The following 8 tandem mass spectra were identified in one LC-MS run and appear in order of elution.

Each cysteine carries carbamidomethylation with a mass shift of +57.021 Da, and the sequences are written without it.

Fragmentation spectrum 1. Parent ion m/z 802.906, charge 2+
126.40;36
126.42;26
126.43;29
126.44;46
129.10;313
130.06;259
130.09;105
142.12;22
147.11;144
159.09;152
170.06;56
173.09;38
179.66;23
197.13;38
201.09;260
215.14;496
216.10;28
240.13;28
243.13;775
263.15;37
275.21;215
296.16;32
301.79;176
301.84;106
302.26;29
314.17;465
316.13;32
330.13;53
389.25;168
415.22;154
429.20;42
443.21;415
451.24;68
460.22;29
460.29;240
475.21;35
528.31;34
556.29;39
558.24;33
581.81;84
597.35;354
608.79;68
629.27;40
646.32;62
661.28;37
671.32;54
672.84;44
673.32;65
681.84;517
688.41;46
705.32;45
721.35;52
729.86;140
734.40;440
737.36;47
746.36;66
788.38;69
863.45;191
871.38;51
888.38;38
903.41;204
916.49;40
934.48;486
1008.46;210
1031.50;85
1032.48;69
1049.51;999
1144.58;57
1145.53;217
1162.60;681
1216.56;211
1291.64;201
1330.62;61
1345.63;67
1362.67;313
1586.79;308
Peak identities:
y1 +K: 147.11
y2 +K: 275.21
y3 +N: 389.25
y4 +A: 460.29
y5 +H: 597.35
y6 +H: 734.40
y7 +E: 863.45
y8 +A: 934.48
y9 +D: 1049.51
y10 +I: 1162.60
y10 2+: 581.81
y11 +E: 1291.64
y11 2+: 646.32
y12 +A: 1362.67
y12 2+: 681.84
y13 2+ +E: 746.36
b2 +LE: 243.13
b3 +A: 314.17
b4 +E: 443.21
b5 +I: 556.29
b6 +D: 671.32
b9 +AEH: 1008.46
b10 +H: 1145.53
b11 +A: 1216.56
b11 2+: 608.79
b12 +N: 1330.62
b13 2+ +K: 729.86
y1-H2O: 129.10
y1-NH3: 130.09
y9-H2O: 1031.50
y9-NH3: 1032.48
y10-H2O: 1144.58
y12-NH3: 1345.63
y12-H2O 2+: 672.84
y12-NH3 2+: 673.32
y13-H2O 2+: 737.36
b3-H2O: 296.16
b13-NH3 2+: 721.35
a2: 215.14
a4: 415.22
a5: 528.31
internal EA-CO: 173.09
internal EA: 201.09
internal EAE: 330.13
internal AEID: 429.20
internal HANK: 451.24
internal AEHH: 475.21
Ranking:
  LEAEIDAEHHANKK (99%)
Share of listed intensity explained: 83% | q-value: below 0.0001 | Precursor neutral mass: 1603.797 Da

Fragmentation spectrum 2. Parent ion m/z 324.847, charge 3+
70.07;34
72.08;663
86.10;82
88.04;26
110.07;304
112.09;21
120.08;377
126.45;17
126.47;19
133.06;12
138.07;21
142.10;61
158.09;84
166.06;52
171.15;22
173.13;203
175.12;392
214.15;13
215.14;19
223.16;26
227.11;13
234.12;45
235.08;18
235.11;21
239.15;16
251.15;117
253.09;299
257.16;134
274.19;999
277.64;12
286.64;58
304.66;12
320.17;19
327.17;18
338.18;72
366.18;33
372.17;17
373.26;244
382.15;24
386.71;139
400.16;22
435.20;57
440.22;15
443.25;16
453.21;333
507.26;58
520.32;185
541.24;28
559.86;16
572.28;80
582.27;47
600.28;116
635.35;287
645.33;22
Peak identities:
y1 +R: 175.12
y2 +V: 274.19
y3 +V: 373.26
y4 +F: 520.32
y5 +D: 635.35
y6 2+ +H: 386.71
y7 2+ +L: 443.25
b3 +SLH: 338.18
b4 +D: 453.21
b4 2+: 227.11
b5 +F: 600.28
y1-NH3: 158.09
y2-NH3: 257.16
b3-H2O: 320.17
b4-H2O: 435.20
b5-H2O: 582.27
a2: 173.13
a5: 572.28
internal LH-CO: 223.16
internal LH: 251.15
internal HD: 253.09
internal LHD: 366.18
internal HDF: 400.16
Imm-V: 72.08
Imm-L/I: 86.10
Imm-D: 88.04
Imm-H: 110.07
Imm-R-NH3: 112.09
Imm-F: 120.08
Ranking:
  SLHDFVVR (99%)
Share of listed intensity explained: 89% | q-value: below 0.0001 | Precursor neutral mass: 971.519 Da

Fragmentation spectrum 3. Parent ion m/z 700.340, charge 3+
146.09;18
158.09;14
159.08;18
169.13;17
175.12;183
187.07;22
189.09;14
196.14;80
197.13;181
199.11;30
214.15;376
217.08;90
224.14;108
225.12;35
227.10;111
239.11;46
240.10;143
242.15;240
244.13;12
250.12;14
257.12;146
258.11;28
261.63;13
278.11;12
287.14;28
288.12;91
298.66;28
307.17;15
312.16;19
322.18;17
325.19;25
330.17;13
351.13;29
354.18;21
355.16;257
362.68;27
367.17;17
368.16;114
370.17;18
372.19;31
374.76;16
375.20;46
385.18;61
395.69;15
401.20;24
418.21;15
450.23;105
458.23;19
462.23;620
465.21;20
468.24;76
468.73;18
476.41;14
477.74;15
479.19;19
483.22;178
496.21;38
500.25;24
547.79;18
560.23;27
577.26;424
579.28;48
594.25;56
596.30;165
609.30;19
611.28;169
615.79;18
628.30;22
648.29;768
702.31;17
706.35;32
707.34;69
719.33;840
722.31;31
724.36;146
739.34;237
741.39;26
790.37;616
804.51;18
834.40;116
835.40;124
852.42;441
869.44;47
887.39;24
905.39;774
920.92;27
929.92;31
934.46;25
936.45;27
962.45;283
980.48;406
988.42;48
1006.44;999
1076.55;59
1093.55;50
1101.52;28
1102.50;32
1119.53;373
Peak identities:
y1 +R: 175.12
y3 +AE: 375.20
y4 +S: 462.23
y5 +D: 577.26
y6 +A: 648.29
y7 +A: 719.33
y8 +A: 790.37
y8 2+: 395.69
y9 +D: 905.39
y10 +T: 1006.44
y11 +L: 1119.53
b2 +QL: 242.15
b4 +PE: 468.24
b5 +Q: 596.30
b6 +Q: 724.36
b7 +Q: 852.42
b8 +Q: 980.48
y1-NH3: 158.09
y2-NH3: 287.14
y5-NH3: 560.23
y7-NH3: 702.31
y9-H2O: 887.39
y10-H2O: 988.42
y11-H2O: 1101.52
y11-NH3: 1102.50
y12-NH3 2+: 615.79
y17-NH3 2+: 920.92
b2-H2O: 224.14
b2-NH3: 225.12
b3-NH3: 322.18
b4-H2O: 450.23
b5-NH3: 579.28
b6-H2O: 706.35
b6-NH3: 707.34
b7-H2O: 834.40
b7-NH3: 835.40
a2: 214.15
internal SA: 159.08
internal DA: 187.07
internal TD-CO: 189.09
internal PE-CO: 199.11
internal TD: 217.08
internal PE: 227.10
internal EQ-H2O: 240.10
internal QQ: 257.12
internal EQ: 258.11
internal TDA: 288.12
internal LTD-H2O: 312.16
internal LTD: 330.17
internal PEQ: 355.16
internal QQQ: 385.18
internal LTDA: 401.20
internal PEQQ: 483.22
internal PEQQQ: 611.28
internal PEQQQQ: 739.34
Ranking:
  QLPEQQQQLTDAAADSAER (99%)
Share of listed intensity explained: 86% | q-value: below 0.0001 | Precursor neutral mass: 2097.998 Da

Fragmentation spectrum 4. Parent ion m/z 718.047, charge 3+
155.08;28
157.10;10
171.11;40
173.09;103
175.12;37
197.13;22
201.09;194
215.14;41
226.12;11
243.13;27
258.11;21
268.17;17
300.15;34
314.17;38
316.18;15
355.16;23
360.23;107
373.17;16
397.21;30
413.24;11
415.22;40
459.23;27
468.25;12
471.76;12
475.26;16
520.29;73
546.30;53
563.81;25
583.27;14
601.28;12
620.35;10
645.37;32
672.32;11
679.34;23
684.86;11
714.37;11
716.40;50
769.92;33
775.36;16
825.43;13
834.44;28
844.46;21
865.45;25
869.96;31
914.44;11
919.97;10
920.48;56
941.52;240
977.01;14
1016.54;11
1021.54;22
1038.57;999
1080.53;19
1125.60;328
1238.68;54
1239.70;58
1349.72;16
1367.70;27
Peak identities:
y1 +R: 175.12
y3 +GK: 360.23
y4 +D: 475.26
y5 +A: 546.30
y6 +V: 645.37
y7 +A: 716.40
y8 +Q: 844.46
y9 +P: 941.52
y10 +P: 1038.57
y11 +S: 1125.60
y12 +L: 1238.68
y13 +E: 1367.70
y18 2+: 919.97
b2 +AE: 201.09
b3 +I: 314.17
b4 +T: 415.22
b7 +AEG: 672.32
b9 +LE: 914.44
y10-NH3: 1021.54
y13-H2O: 1349.72
y16-NH3 2+: 825.43
b4-H2O: 397.21
b5-H2O: 468.25
a2: 173.09
internal GL: 171.11
internal IT-H2O: 197.13
internal IT: 215.14
internal PQ: 226.12
internal EI: 243.13
internal AEG: 258.11
internal EGL: 300.15
internal GLEL: 413.24
Ranking:
  AEITAEGLELSPPQAVADGKR (99%)
Share of listed intensity explained: 81% | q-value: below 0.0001 | Precursor neutral mass: 2151.119 Da

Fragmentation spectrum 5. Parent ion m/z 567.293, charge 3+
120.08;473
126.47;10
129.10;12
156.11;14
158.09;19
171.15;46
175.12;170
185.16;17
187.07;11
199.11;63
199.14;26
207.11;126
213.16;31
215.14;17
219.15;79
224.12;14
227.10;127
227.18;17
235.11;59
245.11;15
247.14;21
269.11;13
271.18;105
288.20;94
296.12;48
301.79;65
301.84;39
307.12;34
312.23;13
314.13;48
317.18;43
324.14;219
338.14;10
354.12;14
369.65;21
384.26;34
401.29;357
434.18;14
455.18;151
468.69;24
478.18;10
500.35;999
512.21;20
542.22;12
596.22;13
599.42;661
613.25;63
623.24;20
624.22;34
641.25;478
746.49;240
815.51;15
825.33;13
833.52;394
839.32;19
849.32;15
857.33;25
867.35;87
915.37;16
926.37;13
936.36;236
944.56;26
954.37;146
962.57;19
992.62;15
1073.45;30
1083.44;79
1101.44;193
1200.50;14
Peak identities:
y1 +R: 175.12
y2 +L: 288.20
y3 +I: 401.29
y4 +V: 500.35
y5 +V: 599.42
y6 +F: 746.49
y7 +S: 833.52
y8 +E: 962.57
b2 +WH: 324.14
b3 +M: 455.18
b4 +G: 512.21
b5 +E: 641.25
b6 2+ +P: 369.65
b7 +E: 867.35
b7 2+: 434.18
b8 +S: 954.37
b9 +F: 1101.44
b10 +V: 1200.50
y1-NH3: 158.09
y2-NH3: 271.18
y3-NH3: 384.26
y7-H2O: 815.51
y8-H2O: 944.56
b5-H2O: 623.24
b8-H2O: 936.36
b8-H2O 2+: 468.69
b9-H2O 2+: 542.22
a5: 613.25
a8: 926.37
a9: 1073.45
internal VV-CO: 171.15
internal VI-CO: 185.16
internal GE: 187.07
internal EP-CO: 199.11
internal VV: 199.14
internal SF-CO: 207.11
internal VI: 213.16
internal FV-CO: 219.15
internal EP: 227.10
internal IL: 227.18
internal SF: 235.11
internal FV: 247.14
internal HM: 269.11
internal PES-H2O: 296.12
internal VVI: 312.23
internal PES: 314.13
Ranking:
  WHMGEPESFVVILR (95%)
Share of listed intensity explained: 85% | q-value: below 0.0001 | Precursor neutral mass: 1698.857 Da

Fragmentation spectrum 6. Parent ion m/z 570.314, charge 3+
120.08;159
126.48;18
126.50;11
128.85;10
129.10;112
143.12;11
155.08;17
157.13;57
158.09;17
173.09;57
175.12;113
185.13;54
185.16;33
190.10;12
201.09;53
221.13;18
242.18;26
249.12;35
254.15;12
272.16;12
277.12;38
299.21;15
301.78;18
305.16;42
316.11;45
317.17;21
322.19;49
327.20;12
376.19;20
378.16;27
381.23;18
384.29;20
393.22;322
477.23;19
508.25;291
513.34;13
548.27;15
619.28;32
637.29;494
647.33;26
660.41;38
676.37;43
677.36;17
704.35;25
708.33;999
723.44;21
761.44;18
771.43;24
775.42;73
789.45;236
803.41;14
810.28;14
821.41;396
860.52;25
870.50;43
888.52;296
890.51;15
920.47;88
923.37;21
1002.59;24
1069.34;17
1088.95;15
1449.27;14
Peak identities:
y1 +R: 175.12
y2 +F: 322.19
y3 +A: 393.22
y4 +D: 508.25
y5 +E: 637.29
y6 +A: 708.33
y7 +I: 821.41
y8 +V: 920.47
b2 +IK: 242.18
b3 +G: 299.21
b5 +IT: 513.34
b6 +F: 660.41
b7 +E: 789.45
b8 +V: 888.52
y1-NH3: 158.09
y2-NH3: 305.16
y5-H2O: 619.28
y7-H2O: 803.41
b8-H2O: 870.50
a8: 860.52
internal IA-CO: 157.13
internal AE-CO: 173.09
internal IA: 185.13
internal AE: 201.09
internal TF-CO: 221.13
internal TF: 249.12
internal GIT-H2O: 254.15
internal GIT: 272.16
internal FE: 277.12
internal AED: 316.11
internal TFE: 378.16
internal TFEV: 477.23
Imm-F: 120.08
Ranking:
  IKGITFEVIAEDAFR (98%)
Share of listed intensity explained: 85% | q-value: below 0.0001 | Precursor neutral mass: 1707.920 Da

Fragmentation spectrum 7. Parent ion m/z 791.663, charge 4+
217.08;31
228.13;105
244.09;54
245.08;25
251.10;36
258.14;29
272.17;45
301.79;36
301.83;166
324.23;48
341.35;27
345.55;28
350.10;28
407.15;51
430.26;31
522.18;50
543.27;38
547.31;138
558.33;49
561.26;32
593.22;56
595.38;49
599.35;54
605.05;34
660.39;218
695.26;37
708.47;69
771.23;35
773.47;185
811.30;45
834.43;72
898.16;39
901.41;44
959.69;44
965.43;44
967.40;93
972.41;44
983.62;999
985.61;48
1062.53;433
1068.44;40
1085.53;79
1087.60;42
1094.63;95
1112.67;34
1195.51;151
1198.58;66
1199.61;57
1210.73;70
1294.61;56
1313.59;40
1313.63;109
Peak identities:
y5: 547.31
y6 +L: 660.39
y7 +I: 773.47
y9 +PL: 983.62
y11 +VQ: 1210.73
b2 +DE: 245.08
b7: 901.41
b9 +AL: 1085.53
b9 2+: 543.27
b11 +ID: 1313.63
y2-H2O: 258.14
y10-NH3: 1094.63
y19-H2O 2+: 1087.60
a2: 217.08
internal VQ: 228.13
internal QD: 244.09
internal PLI: 324.23
internal DYQ: 407.15
internal PLILSA: 595.38
Ranking:
  DEKDHLYALIDYQDAYVQPLILSAIEK (90%)
Share of listed intensity explained: 53% | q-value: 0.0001 | Precursor neutral mass: 3162.623 Da

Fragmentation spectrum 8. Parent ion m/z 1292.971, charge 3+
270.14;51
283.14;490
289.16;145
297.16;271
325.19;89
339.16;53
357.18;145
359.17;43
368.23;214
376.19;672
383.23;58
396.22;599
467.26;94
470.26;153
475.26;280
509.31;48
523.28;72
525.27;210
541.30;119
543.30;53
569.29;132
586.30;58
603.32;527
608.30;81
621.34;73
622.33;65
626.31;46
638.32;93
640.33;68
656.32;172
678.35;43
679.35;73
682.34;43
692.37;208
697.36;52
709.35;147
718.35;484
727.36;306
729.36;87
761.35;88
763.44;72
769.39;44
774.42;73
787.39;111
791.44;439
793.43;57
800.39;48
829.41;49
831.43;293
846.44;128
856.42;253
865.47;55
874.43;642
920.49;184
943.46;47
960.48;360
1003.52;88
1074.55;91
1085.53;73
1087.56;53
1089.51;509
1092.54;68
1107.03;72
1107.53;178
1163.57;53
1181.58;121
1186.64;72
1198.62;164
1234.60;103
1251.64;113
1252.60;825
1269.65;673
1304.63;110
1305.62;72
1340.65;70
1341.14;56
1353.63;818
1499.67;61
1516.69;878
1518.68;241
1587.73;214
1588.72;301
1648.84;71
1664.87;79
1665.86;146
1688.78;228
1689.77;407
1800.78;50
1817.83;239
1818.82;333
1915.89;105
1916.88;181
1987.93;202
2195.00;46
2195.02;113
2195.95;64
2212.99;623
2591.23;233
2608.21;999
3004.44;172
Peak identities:
y2 +NR: 289.16
y3 +S: 376.19
y4 +V: 475.26
y5 +Q: 603.32
y6 +D: 718.35
y7 +L: 831.43
y8 +E: 960.48
y9 +E: 1089.51
y11 +TY: 1353.63
y12 +Y: 1516.69
y13 +A: 1587.73
y14 +T: 1688.78
y15 +E: 1817.83
y16 +V: 1916.88
y17 +A: 1987.93
y19 2+ +PQ: 1107.03
y20 2+ +L: 1163.57
y23 2+ +PGQ: 1304.63
b4: 357.18
b5 +I: 470.26
b6 +A: 541.30
b7 +D: 656.32
b8 +A: 727.36
b9 +F: 874.43
b11 +PN: 1085.53
b12 +L: 1198.62
b13 +A: 1269.65
b17: 1664.87
y3-NH3: 359.17
y5-NH3: 586.30
y8-NH3: 943.46
y12-NH3: 1499.67
y15-NH3: 1800.78
y19-H2O: 2195.02
y23-NH3: 2591.23
b4-H2O: 339.16
b6-H2O: 523.28
b7-H2O: 638.32
b8-H2O: 709.35
b9-H2O: 856.42
b12-NH3: 1181.58
b13-H2O: 1251.64
internal PTA: 270.14
internal PGQ: 283.14
internal PQA: 297.16
internal PNL: 325.19
internal PTAI: 383.23
internal PNLA: 396.22
internal QLPQ: 467.26
internal PQAVE: 525.27
internal PTAIAD: 569.29
internal PGQLPQ: 621.34
y19 2+ isotope: 1107.53
y13 isotope: 1588.72
y14 isotope: 1689.77
y15 isotope: 1818.82
Ranking:
  SPTAIADAFPNLAPGQLPQAVETAYTYEELDQVSNR (99%)
Share of listed intensity explained: 68% | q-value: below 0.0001 | Precursor neutral mass: 3875.891 Da

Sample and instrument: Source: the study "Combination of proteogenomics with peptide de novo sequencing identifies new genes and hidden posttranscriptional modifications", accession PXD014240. Origin (species): Sordaria macrospora. Conditions of this sample: strain: R19027 (wild type); genotype: wild type; genome: PRJNA391581; material: mycelium; time: 7 days; medium: BMM liquid medium; method: trypsin digestion, pH 8. Enzymatic digestion was performed using trypsin.